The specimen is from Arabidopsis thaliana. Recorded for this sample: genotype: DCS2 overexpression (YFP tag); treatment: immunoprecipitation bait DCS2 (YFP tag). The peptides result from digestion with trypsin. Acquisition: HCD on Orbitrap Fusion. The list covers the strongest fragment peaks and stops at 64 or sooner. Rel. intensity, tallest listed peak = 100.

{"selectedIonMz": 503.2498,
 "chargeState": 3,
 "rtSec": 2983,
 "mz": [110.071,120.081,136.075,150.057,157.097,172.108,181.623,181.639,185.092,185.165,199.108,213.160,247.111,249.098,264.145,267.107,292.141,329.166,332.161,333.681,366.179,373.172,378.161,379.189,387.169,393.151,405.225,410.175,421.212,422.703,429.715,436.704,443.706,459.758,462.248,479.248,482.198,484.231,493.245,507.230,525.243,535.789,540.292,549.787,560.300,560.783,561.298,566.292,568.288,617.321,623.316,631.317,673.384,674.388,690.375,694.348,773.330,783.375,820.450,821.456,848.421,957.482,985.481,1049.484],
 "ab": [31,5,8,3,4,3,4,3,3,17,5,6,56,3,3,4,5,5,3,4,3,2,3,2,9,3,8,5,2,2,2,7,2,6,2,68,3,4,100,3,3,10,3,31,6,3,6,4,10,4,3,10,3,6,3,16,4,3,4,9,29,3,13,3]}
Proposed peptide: LVEHSGAPGHIYPM
Reliability: 99%
Molecular formula: C68H102N18O19S
Error: -0.9 ppm
Backbone bonds with an ion: 9 of 13
Annotation: [(110.07, "Imm-H"), (136.08, "Imm-Y"), (150.06, "y1"), (185.17, "a2"), (213.16, "b2"), (247.11, "y2"), (249.10, "internal EH-H2O"), (267.11, "internal EH"), (292.14, "internal PGH"), (405.23, "internal PGHI"), (410.18, "y3"), (493.25, "b10²⁺"), (549.79, "b11²⁺"), (566.29, "b5"), (568.29, "internal PGHIY"), (623.32, "b6"), (631.32, "b12²⁺"), (694.35, "b7"), (848.42, "b9"), (957.48, "a10"), (985.48, "b10")]